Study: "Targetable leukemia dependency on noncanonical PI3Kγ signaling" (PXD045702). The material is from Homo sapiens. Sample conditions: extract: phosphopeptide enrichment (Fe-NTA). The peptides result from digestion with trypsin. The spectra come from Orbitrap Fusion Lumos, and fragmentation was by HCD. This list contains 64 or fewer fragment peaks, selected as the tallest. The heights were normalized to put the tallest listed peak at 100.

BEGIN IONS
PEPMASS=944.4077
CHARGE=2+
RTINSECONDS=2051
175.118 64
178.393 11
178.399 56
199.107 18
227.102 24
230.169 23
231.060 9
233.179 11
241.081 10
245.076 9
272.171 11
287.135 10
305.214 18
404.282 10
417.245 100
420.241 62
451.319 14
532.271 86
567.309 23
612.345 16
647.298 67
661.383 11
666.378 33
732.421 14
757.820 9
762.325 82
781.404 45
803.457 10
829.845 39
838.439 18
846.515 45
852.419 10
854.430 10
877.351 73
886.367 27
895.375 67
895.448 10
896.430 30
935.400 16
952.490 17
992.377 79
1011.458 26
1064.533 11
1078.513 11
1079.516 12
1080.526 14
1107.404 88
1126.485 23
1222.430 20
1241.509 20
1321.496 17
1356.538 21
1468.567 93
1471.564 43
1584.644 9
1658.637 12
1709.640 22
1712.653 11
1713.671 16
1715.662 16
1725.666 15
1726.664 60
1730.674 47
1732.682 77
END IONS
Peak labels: {"y1 +R": 175.118, "y3 +LE": 417.245, "y4 +D": 532.271, "y5 +D": 647.298, "y6 +D": 762.325, "y7 +D": 877.351, "y8 +D": 992.377, "y9 +D": 1107.404, "y10 +D": 1222.430, "y11 +V": 1321.496, "y12 +F": 1468.567, "b1 +[TMTpro]-D": 420.241, "b2 +F": 567.309, "b3 +V": 666.378, "b4 +D": 781.404, "b5 +D": 896.430, "b6 +D": 1011.458, "b7 +D": 1126.485, "b8 +D": 1241.509, "b9 +D": 1356.538, "b10 +D": 1471.564, "b11 +L": 1584.644, "y2-NH3": 287.135, "parent-H2O++": 935.400, "int DD": 231.060, "intact tag": 305.214}
Call: [TMTpro]-DFVDDDDDDDLER
How sure: firm
Modifications: a TMTpro tag on the N-terminus
Elemental formula: C71[13C]7H115N17[15N]2O35
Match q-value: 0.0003
Protein match: Spermatogenesis-defective protein 39 homolog (VIPAS39, Q9H9C1)
Species: Homo sapiens
Precursor neutral mass: 1886.801 Da
Order not fixed by the main ion series: none